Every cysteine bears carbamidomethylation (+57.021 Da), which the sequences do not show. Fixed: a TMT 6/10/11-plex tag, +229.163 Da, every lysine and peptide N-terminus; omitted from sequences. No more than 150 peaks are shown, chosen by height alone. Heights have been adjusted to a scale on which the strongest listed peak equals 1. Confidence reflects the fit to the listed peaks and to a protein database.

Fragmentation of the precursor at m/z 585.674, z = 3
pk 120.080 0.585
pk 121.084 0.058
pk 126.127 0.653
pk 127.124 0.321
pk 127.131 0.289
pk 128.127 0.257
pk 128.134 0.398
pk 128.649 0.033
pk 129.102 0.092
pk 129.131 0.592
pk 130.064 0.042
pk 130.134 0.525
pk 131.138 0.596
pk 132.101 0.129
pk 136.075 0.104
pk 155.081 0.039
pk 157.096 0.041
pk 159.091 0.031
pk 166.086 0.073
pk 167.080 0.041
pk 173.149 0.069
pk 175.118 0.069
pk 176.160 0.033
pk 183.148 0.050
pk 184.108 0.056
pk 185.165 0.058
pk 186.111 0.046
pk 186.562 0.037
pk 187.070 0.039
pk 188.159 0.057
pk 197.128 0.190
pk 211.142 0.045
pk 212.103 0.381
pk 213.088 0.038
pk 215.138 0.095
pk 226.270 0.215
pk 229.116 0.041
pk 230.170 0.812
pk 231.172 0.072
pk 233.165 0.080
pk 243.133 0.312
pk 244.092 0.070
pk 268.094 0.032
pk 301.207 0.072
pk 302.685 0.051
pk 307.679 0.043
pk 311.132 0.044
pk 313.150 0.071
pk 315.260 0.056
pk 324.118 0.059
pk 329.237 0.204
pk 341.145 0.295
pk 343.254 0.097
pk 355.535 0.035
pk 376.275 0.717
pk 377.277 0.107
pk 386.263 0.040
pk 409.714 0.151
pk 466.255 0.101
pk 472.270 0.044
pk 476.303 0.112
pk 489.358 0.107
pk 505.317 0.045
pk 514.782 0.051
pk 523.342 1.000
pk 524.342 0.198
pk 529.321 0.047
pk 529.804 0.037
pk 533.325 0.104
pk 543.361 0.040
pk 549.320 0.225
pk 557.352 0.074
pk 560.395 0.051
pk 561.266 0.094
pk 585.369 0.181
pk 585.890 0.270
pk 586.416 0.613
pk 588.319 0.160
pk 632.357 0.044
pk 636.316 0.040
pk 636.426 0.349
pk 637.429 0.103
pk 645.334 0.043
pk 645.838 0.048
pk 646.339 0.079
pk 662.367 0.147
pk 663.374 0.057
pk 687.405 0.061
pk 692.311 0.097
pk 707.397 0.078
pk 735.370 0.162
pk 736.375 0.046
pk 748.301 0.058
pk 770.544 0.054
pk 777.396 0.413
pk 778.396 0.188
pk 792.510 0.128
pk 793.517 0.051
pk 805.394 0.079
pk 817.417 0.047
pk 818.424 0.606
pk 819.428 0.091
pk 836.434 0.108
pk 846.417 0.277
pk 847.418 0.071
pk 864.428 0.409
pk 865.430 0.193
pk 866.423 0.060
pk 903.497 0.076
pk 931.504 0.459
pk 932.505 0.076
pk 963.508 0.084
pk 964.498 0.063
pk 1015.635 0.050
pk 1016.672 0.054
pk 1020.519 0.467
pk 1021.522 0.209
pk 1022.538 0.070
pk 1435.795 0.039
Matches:
- VFGEDSVGVIFK	secure, 99%
Mods: only the fixed ones | Backbone bonds with an ion: 11 of 11 | Neutral mass: 1754.000 Da | Residues whose order the peaks leave open: none
Annotation: 376.275 [y1], 523.342 [y2], 636.426 [y3], 792.510 [y5], 329.237 [b1], 476.303 [b2], 533.325 [b3], 662.367 [b4], 777.396 [b5], 864.428 [b6], 1020.519 [b8], 846.417 [b6-H2O], 836.434 [a6], 120.080 [immonium F], 230.170 [whole tag], 126.127 [reporter ion], 127.124 [reporter ion], 127.131 [reporter ion], 128.127 [reporter ion], 128.134 [reporter ion], 129.131 [reporter ion], 130.134 [reporter ion], 131.138 [reporter ion], 121.084 [immonium F M+1], 231.172 [whole tag M+1], 377.277 [y1 M+1], 524.342 [y2 M+1], 637.429 [y3 M+1], 663.374 [b4 M+1], 778.396 [b5 M+1], 793.517 [y5 M+1], 847.418 [b6-H2O M+1], 865.430 [b6 M+1], 1021.522 [b8 M+1]

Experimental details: Organism of origin: Homo sapiens. Sample details: strain: SaOS-2; material: osteosarcoma cells; tmt mix: MST4 overexpression and empty vector control, three replicates each. Proteins were cut into peptides with trypsin. Fragmentation by HCD; spectra measured on Orbitrap Fusion.